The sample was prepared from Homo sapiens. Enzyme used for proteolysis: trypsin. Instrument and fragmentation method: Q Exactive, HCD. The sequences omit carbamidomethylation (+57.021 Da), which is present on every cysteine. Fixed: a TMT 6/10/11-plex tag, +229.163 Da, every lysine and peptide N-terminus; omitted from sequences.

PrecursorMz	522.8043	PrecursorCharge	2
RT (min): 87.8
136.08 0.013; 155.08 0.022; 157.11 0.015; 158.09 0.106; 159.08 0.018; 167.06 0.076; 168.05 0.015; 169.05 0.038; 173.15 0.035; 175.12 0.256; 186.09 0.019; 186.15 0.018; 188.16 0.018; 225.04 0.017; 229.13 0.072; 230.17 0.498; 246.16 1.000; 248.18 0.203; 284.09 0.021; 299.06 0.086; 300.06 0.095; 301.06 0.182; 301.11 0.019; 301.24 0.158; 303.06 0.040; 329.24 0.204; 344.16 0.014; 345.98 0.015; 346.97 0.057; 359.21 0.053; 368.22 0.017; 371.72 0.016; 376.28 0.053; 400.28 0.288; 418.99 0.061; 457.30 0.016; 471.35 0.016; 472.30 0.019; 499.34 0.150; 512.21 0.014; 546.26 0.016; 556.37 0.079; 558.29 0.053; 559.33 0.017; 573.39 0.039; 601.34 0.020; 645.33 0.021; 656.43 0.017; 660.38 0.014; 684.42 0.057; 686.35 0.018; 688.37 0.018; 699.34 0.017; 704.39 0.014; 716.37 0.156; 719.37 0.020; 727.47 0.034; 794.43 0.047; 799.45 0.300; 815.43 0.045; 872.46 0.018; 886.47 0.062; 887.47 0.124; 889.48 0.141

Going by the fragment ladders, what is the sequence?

The precursor at m/z 522.8043 with charge 2+ has a neutral mass of 1043.594 Da.

Reading the y ions from the C-terminus, with water plus a proton (19.018) as the start:
y1 175.12: +156.10 = R
y2 246.16: +71.04 = A
y(n) 546.26: +300.10 = a stretch that the mass alone does not identify
y(n) 645.33: +99.07 = V
y(n) 716.37: +71.04 = A
Spacing between the final y ion and MH+: 328.23 = V with the terminal +229.16

b series read N-terminus first; origin at a proton (1.007):
b1 329.24: +328.23 = V with the terminal +229.16
b2 400.28: +71.04 = A
b3 499.34: +99.06 = V
b4 556.37: +57.03 = G
b5 684.42: +128.05 = Q
b6 799.45: +115.03 = D
From the last b ion to the whole peptide (MH+ - H2O): 227.14 = a mass that would fit A + R, or L/I + N, or Q + V

Peptide match VAVGQDAR; calc. mass 1043.593 Da.

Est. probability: 0.99
Fragment annotation: y1-H2O 157.11, y1-NH3 158.09, y1 175.12, int GQ 186.09, y2-NH3 229.13, whole tag 230.17, y2 246.16, int GQD 301.11, a1 301.24, b1 329.24, y3-NH3 344.16, b2 400.28, a3 471.35, b3 499.34, y5 546.26, b4 556.37, y6 645.33, a5 656.43, b5 684.42, y7-NH3 699.34, y7 716.37, b6 799.45